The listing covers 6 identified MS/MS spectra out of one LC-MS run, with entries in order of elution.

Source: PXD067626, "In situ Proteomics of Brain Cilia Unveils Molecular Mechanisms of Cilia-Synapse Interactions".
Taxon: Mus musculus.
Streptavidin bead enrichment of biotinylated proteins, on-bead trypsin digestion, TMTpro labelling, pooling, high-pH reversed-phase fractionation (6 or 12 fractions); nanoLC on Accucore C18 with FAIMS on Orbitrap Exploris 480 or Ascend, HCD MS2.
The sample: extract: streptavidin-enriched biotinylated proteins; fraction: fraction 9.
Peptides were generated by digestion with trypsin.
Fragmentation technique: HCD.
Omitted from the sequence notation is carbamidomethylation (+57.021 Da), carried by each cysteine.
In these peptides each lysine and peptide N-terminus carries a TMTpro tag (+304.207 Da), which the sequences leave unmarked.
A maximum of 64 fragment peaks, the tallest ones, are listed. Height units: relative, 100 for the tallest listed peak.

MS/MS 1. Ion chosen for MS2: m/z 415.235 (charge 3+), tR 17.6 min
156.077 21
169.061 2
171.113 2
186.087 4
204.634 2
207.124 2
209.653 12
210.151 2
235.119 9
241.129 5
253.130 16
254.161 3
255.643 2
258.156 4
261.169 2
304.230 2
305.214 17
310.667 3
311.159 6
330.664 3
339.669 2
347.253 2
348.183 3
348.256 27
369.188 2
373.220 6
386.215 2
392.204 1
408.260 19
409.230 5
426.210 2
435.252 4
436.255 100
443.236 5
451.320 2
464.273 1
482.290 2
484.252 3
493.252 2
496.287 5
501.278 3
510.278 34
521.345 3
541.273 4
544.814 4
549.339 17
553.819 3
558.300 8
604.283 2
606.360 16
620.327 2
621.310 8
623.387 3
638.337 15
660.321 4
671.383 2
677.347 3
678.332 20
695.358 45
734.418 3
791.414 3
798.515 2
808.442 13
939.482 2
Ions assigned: {"156.077": "y1", "253.130": "y2", "409.230": "y3", "510.278": "y4", "255.643": "y4++", "638.337": "y5", "695.358": "y6", "348.183": "y6++", "808.442": "y7", "436.255": "b1", "549.339": "b2", "606.360": "b3", "734.418": "b4", "496.287": "b6++", "544.814": "b7++", "235.119": "y2-H2O", "392.204": "y3-NH3", "493.252": "y4-NH3", "620.327": "y5-H2O", "621.310": "y5-NH3", "310.667": "y5-H2O++", "311.159": "y5-NH3++", "677.347": "y6-H2O", "678.332": "y6-NH3", "339.669": "y6-NH3++", "791.414": "y7-NH3", "408.260": "a1", "521.345": "a2", "171.113": "internal LG", "186.087": "internal GQ", "254.161": "internal RP", "258.156": "internal TR", "386.215": "internal QTR", "443.236": "internal GQTR", "305.214": "tag ion"}
Likeliest peptide: MLGQTRPH, 0.99
Formula: C47[13C]7H91N15[15N]2O14S; Theoretical neutral mass: 1242.6828 Da

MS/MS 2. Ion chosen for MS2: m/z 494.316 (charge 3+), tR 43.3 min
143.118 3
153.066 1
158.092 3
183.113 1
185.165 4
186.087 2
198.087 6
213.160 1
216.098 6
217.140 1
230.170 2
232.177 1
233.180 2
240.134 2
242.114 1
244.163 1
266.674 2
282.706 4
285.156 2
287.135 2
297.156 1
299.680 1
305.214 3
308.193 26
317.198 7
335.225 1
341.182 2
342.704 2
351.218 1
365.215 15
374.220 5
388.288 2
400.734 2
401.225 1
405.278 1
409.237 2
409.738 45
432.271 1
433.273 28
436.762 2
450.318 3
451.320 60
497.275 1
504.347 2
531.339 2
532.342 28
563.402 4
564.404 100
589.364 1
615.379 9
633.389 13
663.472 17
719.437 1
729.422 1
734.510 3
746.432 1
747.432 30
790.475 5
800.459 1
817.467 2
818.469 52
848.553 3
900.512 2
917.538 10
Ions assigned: {"451.320": "y1", "564.404": "y2", "282.706": "y2++", "663.472": "y3", "734.510": "y4", "848.553": "y5", "433.273": "b1", "532.342": "b2", "633.389": "b3", "747.432": "b4", "818.469": "b5", "917.538": "b6", "615.379": "b3-H2O", "729.422": "b4-H2O", "800.459": "b5-H2O", "900.512": "b6-NH3", "405.278": "a1", "504.347": "a2", "719.437": "a4", "790.475": "a5", "158.092": "internal NA-CO", "185.165": "internal VL-CO", "186.087": "internal NA", "198.087": "internal TN-H2O", "213.160": "internal VL", "216.098": "internal TN", "285.156": "internal NAV", "287.135": "internal TNA", "305.214": "tag ion"}
Likeliest peptide: QVTNAVLK, 0.99
Formula: C54[13C]14H119N13[15N]4O18; Theoretical neutral mass: 1479.9270 Da

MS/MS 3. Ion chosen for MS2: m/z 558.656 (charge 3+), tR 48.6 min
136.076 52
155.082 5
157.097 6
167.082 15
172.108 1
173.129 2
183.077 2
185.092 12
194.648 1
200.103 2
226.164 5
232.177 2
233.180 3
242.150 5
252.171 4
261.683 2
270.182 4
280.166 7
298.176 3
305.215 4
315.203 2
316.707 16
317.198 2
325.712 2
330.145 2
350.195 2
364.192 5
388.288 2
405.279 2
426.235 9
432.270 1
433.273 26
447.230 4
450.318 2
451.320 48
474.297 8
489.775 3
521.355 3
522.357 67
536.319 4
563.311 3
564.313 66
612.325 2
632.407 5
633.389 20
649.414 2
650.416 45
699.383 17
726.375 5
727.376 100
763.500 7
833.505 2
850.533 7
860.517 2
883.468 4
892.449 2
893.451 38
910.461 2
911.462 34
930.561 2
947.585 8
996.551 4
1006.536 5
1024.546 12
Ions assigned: {"451.320": "y1", "226.164": "y1++", "522.357": "y2", "261.683": "y2++", "650.416": "y3", "325.712": "y3++", "763.500": "y4", "850.533": "y5", "947.585": "y6", "474.297": "y6++", "433.273": "b1", "564.313": "b2", "727.376": "b3", "911.462": "b5", "1024.546": "b6", "632.407": "y3-H2O", "633.389": "y3-NH3", "317.198": "y3-NH3++", "833.505": "y5-NH3", "930.561": "y6-NH3", "893.451": "b5-H2O", "1006.536": "b6-H2O", "405.279": "a1", "536.319": "a2", "699.383": "a3", "883.468": "a5", "996.551": "a6", "157.097": "internal PS-CO", "167.082": "internal PS-H2O", "172.108": "internal QA-CO", "185.092": "internal PS", "200.103": "internal QA", "242.150": "internal IQ", "280.166": "internal PSI-H2O", "298.176": "internal PSI", "426.235": "internal PSIQ", "136.076": "imm. Y", "305.215": "tag ion"}
Likeliest peptide: QMYPSIQAK, 0.99
Formula: C63[13C]14H126N14[15N]4O20S; Theoretical neutral mass: 1672.9468 Da

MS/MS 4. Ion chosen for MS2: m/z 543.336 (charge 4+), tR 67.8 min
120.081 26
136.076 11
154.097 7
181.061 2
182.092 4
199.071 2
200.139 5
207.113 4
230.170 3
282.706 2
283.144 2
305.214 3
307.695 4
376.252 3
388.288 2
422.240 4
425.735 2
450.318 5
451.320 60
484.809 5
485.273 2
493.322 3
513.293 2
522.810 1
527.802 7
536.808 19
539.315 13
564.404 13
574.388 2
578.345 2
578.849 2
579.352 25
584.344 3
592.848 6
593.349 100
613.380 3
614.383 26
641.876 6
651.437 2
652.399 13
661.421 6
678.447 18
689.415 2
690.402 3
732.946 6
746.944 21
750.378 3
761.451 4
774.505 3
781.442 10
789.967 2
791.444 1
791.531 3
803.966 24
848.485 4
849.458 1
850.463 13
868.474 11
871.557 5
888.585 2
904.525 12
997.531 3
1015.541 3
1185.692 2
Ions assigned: {"451.320": "y1", "564.404": "y2", "282.706": "y2++", "678.447": "y3", "791.531": "y4", "888.585": "y5", "493.322": "y6++", "536.808": "b8++", "1185.692": "b9", "593.349": "b9++", "641.876": "b10++", "690.402": "b11++", "746.944": "b12++", "803.966": "b13++", "661.421": "y3-NH3", "774.505": "y4-NH3", "871.557": "y5-NH3", "484.809": "y6-NH3++", "527.802": "b8-H2O++", "584.344": "b9-H2O++", "422.240": "internal PPLN", "305.214": "tag ion"}
Likeliest peptide: IEGRPGASLPPLNLK, 0.99
Formula: C86[13C]14H170N22[15N]4O26; Theoretical neutral mass: 2169.3131 Da

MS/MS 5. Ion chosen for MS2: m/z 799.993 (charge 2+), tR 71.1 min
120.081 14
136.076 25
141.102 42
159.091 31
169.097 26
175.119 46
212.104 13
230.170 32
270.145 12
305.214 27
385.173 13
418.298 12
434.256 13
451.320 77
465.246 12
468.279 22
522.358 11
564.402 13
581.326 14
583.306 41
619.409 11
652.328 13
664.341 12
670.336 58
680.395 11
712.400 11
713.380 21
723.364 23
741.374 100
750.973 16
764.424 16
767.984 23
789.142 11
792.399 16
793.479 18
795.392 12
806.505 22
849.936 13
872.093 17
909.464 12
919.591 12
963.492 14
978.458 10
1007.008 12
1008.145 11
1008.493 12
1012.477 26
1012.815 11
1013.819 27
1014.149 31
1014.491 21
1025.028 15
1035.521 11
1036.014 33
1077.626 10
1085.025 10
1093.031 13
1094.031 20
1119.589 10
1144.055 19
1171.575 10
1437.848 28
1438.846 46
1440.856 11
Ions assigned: {"451.320": "y1", "522.358": "y2", "806.505": "y5", "919.591": "y6", "434.256": "b1", "581.326": "b2", "680.395": "b3", "793.479": "b4", "1077.626": "b7", "120.081": "imm. F", "305.214": "tag ion"}
Likeliest peptide: EFVLGNLAK, 0.99
Formula: C62[13C]14H125N13[15N]4O19; Theoretical neutral mass: 1597.9689 Da

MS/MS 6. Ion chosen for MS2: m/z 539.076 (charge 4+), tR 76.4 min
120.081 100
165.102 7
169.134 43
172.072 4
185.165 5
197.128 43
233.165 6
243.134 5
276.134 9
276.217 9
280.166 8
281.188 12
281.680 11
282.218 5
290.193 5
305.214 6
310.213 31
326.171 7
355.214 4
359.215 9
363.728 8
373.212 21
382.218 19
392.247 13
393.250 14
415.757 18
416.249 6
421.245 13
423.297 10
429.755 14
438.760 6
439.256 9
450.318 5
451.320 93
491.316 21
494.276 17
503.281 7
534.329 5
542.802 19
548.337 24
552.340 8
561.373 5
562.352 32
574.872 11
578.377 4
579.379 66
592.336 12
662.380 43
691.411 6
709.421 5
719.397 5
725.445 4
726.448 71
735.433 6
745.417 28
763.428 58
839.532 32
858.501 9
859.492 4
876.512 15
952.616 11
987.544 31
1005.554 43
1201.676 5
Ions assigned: {"451.320": "y1", "579.379": "y2", "290.193": "y2++", "726.448": "y3", "363.728": "y3++", "839.532": "y4", "952.616": "y5", "574.872": "y7++", "392.247": "b1", "491.316": "b2", "548.337": "b3", "662.380": "b4", "763.428": "b5", "876.512": "b6", "1005.554": "b7", "1201.676": "b9", "562.352": "y2-NH3", "281.680": "y2-NH3++", "709.421": "y3-NH3", "355.214": "y3-NH3++", "745.417": "b5-H2O", "858.501": "b6-H2O", "859.492": "b6-NH3", "987.544": "b7-H2O", "735.433": "a5", "169.134": "internal PV-CO", "172.072": "internal GN", "197.128": "internal PV", "243.134": "internal IE", "276.134": "internal FQ", "310.213": "internal PVI", "326.171": "internal EPV", "423.297": "internal PVIL", "439.256": "internal IEPV", "120.081": "imm. F", "305.214": "tag ion"}
Likeliest peptide: SVGNTIEPVILFQK, 0.99
Formula: C87[13C]14H167N19[15N]4O27; Theoretical neutral mass: 2152.2753 Da